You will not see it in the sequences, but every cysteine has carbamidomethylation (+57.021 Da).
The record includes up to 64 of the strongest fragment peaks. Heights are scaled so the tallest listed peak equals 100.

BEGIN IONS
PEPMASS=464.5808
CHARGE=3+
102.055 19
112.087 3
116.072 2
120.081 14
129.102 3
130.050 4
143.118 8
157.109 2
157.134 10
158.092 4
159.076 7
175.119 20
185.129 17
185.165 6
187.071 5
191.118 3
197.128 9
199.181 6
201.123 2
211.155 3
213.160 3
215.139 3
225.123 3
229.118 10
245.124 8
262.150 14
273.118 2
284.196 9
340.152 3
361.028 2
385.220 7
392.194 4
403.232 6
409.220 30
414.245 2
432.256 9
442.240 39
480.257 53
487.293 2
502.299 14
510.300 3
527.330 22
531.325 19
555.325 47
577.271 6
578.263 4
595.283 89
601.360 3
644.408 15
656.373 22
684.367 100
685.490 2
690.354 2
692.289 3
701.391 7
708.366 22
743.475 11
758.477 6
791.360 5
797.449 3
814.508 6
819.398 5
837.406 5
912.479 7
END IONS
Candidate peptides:
  RVEGLEIDAFSR - 0.99
Modifications: none; Chemical formula: C60H98N18O20; Precursor error: +0.1 ppm; Explained intensity: 73%; Backbone bonds with an ion: 9 of 11; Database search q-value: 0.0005; Protein match: Malate dehydrogenase 1 (mdh1, Q2T7J2); Protein positions: 294-305; Observed mass: 1390.721 Da; Order not shown by the fragments: R1-E3
Peak labels: 102.055 is imm. E, 112.087 is imm. R-NH3, 120.081 is b2-NH3 2+, 157.109 is y1-H2O, 158.092 is y1-NH3, 159.076 is int. EG-CO, 175.119 is y1, 187.071 is int. EG, 201.123 is int. VE-CO, 229.118 is int. VE, 245.124 is y2-NH3, 262.150 is y2, 385.220 is b3, 392.194 is y3-NH3, 409.220 is y3, 414.245 is a4, 442.240 is b4, 480.257 is y4, 527.330 is a5, 555.325 is b5, 577.271 is y5-H2O, 595.283 is y5, 656.373 is a6, 684.367 is b6, 690.354 is y6-H2O, 708.366 is y6, 797.449 is b7, 819.398 is y7-H2O, 837.406 is y7, 912.479 is b8

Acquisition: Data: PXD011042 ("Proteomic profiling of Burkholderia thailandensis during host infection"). The study's record names Homo sapiens and Burkholderia thailandensis. Sample details: extract: total lysate (input); fraction: gel band 9. Proteolysis was carried out with trypsin. Instrument | Q Exactive.